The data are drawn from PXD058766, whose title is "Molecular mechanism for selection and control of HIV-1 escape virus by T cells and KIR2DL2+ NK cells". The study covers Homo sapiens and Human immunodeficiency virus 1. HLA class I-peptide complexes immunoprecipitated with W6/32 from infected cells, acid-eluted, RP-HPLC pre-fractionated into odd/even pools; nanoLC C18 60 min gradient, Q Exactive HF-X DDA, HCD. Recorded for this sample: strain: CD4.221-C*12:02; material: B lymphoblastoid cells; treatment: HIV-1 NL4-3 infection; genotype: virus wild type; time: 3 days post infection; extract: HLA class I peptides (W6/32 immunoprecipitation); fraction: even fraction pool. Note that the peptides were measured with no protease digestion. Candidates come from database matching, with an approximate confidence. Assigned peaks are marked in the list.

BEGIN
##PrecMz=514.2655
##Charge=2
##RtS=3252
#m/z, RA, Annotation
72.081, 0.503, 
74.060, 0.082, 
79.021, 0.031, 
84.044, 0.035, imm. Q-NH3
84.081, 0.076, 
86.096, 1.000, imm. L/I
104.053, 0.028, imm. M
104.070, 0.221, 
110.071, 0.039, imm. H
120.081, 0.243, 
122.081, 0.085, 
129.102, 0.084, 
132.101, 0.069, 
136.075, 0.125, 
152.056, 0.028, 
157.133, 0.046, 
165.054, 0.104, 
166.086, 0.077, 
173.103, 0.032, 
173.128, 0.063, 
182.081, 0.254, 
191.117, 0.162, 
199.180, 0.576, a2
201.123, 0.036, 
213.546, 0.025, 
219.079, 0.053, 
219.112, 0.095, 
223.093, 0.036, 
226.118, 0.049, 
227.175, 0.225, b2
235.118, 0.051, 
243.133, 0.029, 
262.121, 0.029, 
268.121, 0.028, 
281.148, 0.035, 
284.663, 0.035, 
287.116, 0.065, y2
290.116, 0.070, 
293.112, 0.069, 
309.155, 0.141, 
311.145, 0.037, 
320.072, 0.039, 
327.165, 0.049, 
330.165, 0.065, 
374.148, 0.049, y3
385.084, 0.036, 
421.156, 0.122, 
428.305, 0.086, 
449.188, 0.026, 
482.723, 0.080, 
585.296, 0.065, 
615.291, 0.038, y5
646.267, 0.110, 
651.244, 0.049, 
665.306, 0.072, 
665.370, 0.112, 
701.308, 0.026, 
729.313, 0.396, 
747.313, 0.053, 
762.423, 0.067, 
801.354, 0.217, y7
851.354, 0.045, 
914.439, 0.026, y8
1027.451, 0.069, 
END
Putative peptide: ILADIQSHM - 98%
Molecular formula: C44H74N12O14S; Calculated monoisotopic mass: 1026.5168 Da; Bond coverage: 5 of 8; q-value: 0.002; Protein: Tripartite motif-containing protein 44 (TRIM44, Q96DX7); Residues: 295-303; Residues whose order the peaks leave open: A3-D4, I5-Q6, H8-M9